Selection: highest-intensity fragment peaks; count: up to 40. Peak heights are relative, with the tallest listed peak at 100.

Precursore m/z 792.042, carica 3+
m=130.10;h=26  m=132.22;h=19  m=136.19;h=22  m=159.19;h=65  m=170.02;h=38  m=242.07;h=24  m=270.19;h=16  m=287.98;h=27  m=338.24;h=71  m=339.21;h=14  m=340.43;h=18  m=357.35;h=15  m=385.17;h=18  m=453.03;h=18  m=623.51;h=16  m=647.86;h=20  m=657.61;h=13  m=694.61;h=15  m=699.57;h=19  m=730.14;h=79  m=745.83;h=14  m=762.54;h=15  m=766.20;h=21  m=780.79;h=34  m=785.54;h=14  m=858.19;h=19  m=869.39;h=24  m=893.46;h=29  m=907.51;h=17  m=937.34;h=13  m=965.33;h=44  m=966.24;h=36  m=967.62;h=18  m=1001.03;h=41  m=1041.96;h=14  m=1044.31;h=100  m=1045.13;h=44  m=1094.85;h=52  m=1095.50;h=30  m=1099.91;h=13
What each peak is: {"338.24": "y2", "170.02": "y2(2+)", "453.03": "y3", "730.14": "y5", "893.46": "y6", "965.33": "y15(2+)", "1044.31": "y17(2+)", "1094.85": "y18(2+)", "287.98": "b2", "270.19": "b2-18", "907.51": "y14-18(2+) or b8-17", "136.19": "immonium Y", "159.19": "immonium W"}
Leading candidate: WTSAPRPQLTDDLYNYDYR (90%)
PTMs: none | Elemental formula: C107H152N28O34 | Bonds covered: 7 of 18 | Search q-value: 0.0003 | Source protein: Amidinotransferase (gatm, A0A1S1P0T0) | Residues: 187-205 | Measured neutral mass: 2373.104 Da | Residues the ladder does not order: S3-A4, P5-L13, N15-Y16, Y18-R19

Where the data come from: Sample species: Methylorubrum extorquens PA1. Sample details: strain: PA1; material: bacterial cells. The sample was digested using trypsin. Acquisition: HCD on Orbitrap Fusion. MS2 resolution: low (0.5 m/z tolerance).